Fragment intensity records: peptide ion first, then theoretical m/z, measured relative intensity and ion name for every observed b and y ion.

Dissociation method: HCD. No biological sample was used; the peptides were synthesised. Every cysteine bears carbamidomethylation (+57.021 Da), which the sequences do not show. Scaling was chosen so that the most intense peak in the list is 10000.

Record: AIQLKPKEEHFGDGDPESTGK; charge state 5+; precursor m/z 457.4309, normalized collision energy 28
392.214  10000 = y4
555.946  8442 = b15 3+
833.415  4880 = b15 2+
204.134  2954 = y2
733.336  2864 = y7
309.658  2463 = y6 2+
185.128  2439 = b2
305.182  1963 = y3
147.113  1589 = y1
521.257  1552 = y5
313.187  1461 = b3
517.604  1110 = b14 3+
618.309  667 = y6
661.367  496 = b11 2+
196.611  483 = y4 2+
587.833  471 = b10 2+
426.271  419 = b4
775.902  396 = b14 2+
747.391  312 = b13 2+
498.596  187 = b13 3+

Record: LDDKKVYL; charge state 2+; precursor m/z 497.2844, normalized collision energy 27
440.742  10000 = y7 2+
383.229  8892 = y6 2+
880.477  5947 = y7
765.451  4695 = y6
295.165  4651 = y2
431.737  4312 = b7 2+
699.404  3994 = b6
229.118  3647 = b2
862.467  3062 = b7
132.102  2661 = y1
650.424  1637 = y5
522.329  1569 = y4
600.335  1166 = b5
344.145  1161 = b3
325.715  847 = y5 2+
472.240  412 = b4
350.205  284 = b6 2+

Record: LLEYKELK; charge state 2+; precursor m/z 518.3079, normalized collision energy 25
809.440  10000 = y6
227.175  3828 = b2
461.766  3203 = y7 2+
260.197  2688 = y2
680.398  2515 = y5
776.419  2363 = b6
922.524  1835 = y7
405.224  1041 = y6 2+
356.218  926 = b3
889.503  732 = b7
147.113  666 = y1
517.334  542 = y4
389.239  280 = y3
647.376  212 = b5
340.703  44 = y5 2+

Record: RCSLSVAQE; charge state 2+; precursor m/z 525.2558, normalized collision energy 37
703.356  10000 = b6
604.287  7646 = b5
774.393  5854 = b7
148.060  3408 = y1
276.119  1451 = y2
517.255  1132 = b4
902.451  1110 = b8
404.171  642 = b3
302.647  632 = b5 2+
347.156  349 = y3
317.139  225 = b2
387.700  156 = b7 2+
352.181  112 = b6 2+
446.225  36 = y4

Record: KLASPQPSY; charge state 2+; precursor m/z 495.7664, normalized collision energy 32
625.367  10000 = b6
366.166  9326 = y3
182.081  3313 = y1
269.113  2598 = y2
400.255  2253 = b4
809.452  1220 = b8
313.187  957 = b6 2+
313.223  878 = b3
497.308  806 = b5
242.186  261 = b2
361.713  215 = b7 2+
249.158  201 = b5 2+
678.309  168 = y6
494.225  113 = y4
722.420  84 = b7
405.229  73 = b8 2+

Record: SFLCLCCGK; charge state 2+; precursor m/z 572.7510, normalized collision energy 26
797.310  10000 = y6
910.394  8286 = y7
235.108  6519 = b2
455.701  5786 = y7 2+
637.280  4219 = y5
524.196  2817 = y4
348.192  1411 = b3
364.165  982 = y3
529.235  687 = y8 2+
399.159  679 = y6 2+
508.222  590 = b4
204.134  454 = y2
147.113  289 = y1
621.307  223 = b5
1057.463  86 = y8
781.337  83 = b6

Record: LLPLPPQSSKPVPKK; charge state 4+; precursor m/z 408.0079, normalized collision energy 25
596.856  10000 = y11 2+
398.240  3115 = y11 3+
468.285  1687 = y13 3+
227.175  1481 = b2
548.330  1323 = y10 2+
372.261  848 = y3
147.113  785 = y1
435.774  737 = y8 2+
568.382  590 = y5
653.398  312 = y12 2+
365.889  152 = y10 3+
284.694  122 = y5 2+
1095.652  106 = y10
324.228  105 = b3
870.541  96 = y8
499.803  95 = y9 2+
629.382  69 = b12 2+
348.742  66 = y6 2+
392.258  65 = y7 2+
275.208  63 = y2
437.312  54 = b4
534.365  54 = b5

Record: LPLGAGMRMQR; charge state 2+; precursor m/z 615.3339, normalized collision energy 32
558.792  10000 = y10 2+
211.144  7563 = b2
175.119  6060 = y1
1055.549  1716 = b10
324.228  1124 = b3
906.440  1004 = y8
510.266  887 = y9 2+
1019.524  835 = y9
434.218  738 = y3
453.723  649 = y8 2+
303.178  497 = y2
381.250  398 = b4
778.381  342 = y6
927.490  307 = b9
452.287  243 = b5
1116.577  210 = y10
528.278  177 = b10 2+
425.213  164 = y7 2+
849.418  152 = y7
389.694  143 = y6 2+
590.319  141 = y4

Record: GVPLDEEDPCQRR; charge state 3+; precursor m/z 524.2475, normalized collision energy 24
707.823  10000 = y11 2+
358.685  4928 = y5 2+
602.754  3113 = y9 2+
659.296  1534 = y10 2+
157.097  881 = b2
545.241  459 = y8 2+
716.362  345 = y5
416.198  148 = y6 2+
480.719  138 = y7 2+
254.150  85 = b3
175.119  72 = y1
698.812  63 = b12 2+

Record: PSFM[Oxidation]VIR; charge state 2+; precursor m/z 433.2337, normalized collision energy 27
768.407  10000 = y6
681.375  5063 = y5
185.092  3247 = b2
534.307  1886 = y4
175.119  1510 = y1
387.271  1343 = y3
288.203  818 = y2
341.191  682 = y5 2+
578.264  574 = b5
479.196  544 = b4
332.160  371 = b3
691.348  259 = b6
384.707  172 = y6 2+
267.657  68 = y4 2+

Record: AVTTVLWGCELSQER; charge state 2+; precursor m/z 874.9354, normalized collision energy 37
978.431  10000 = y8
1164.510  8076 = y9
1277.594  6138 = y10
171.113  5059 = b2
175.119  3484 = y1
632.336  2495 = y5
519.252  2382 = y4
373.208  1667 = b4
921.409  1580 = y7
272.160  1153 = b3
761.379  956 = y6
304.162  942 = y2
1376.663  906 = y11
432.220  751 = y3
472.277  718 = b5
1477.710  432 = y12
1578.758  289 = y13
585.361  203 = b6
771.440  170 = b7
828.461  111 = b8
582.759  54 = y9 2+

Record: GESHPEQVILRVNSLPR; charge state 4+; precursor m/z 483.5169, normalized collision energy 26
534.338  10000 = y9 2+
477.796  6797 = y8 2+
760.949  5757 = y13 2+
583.872  4631 = y10 2+
582.332  4333 = y15 3+
765.316  2269 = b7
187.071  1453 = b2
864.385  1223 = b8
383.162  1048 = b7 2+
647.901  870 = y11 2+
507.635  799 = y13 3+
272.172  746 = y2
637.258  671 = b6
421.254  457 = y7 2+
411.162  340 = b4
773.902  338 = b14 2+
432.696  335 = b8 2+
553.321  317 = y14 3+
356.561  259 = y9 3+
625.346  172 = y16 3+
586.331  169 = y5
712.423  165 = y12 2+
175.119  158 = y1
472.288  156 = y4
319.132  146 = b6 2+
730.386  127 = b13 2+
385.256  58 = y3
389.584  39 = y10 3+
136.589  31 = y2 2+

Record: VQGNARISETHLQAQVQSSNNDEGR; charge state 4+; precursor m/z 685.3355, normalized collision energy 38
878.360  10000 = y8
717.876  9453 = b13 2+
817.424  7891 = b15 2+
753.395  7446 = b14 2+
361.183  6929 = y3
597.305  6104 = b11 2+
791.328  4470 = y7
232.140  4192 = y2
653.847  3894 = b12 2+
590.253  3613 = y5
228.134  3557 = b2
704.296  3096 = y6
476.210  2983 = y4
1006.418  2178 = y9
1056.543  2145 = b10
175.119  2133 = y1
866.958  1560 = b16 2+
955.496  1315 = b9
1193.602  1113 = b11
1306.686  845 = b12
502.599  700 = b14 3+
470.236  582 = b5
1105.487  573 = y10
626.337  459 = b6
478.920  378 = b13 3+
545.285  367 = b15 3+
930.987  367 = b17 2+
578.308  335 = b16 3+
826.453  332 = b8
285.156  291 = b3
352.652  247 = y6 2+